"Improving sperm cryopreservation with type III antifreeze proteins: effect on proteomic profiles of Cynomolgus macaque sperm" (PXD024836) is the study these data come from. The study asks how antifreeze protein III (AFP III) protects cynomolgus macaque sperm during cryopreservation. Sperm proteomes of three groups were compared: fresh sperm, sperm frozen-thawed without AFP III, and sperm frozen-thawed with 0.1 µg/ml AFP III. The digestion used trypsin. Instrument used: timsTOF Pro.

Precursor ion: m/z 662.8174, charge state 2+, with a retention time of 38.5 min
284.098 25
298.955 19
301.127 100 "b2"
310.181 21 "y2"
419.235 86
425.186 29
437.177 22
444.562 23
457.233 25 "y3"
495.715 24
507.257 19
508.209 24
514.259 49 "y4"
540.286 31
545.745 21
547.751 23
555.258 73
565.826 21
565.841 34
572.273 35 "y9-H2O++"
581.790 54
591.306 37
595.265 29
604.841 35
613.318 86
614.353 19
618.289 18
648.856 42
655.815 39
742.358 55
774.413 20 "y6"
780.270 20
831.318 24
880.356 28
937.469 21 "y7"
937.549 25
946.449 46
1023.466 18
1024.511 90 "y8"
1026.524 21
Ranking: {"YHSYIFGFYK": "99%"}
Calculated mass: 1323.6288 Da
Mass error: -6.5 ppm
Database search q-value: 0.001
Precursor neutral mass: 1323.620 Da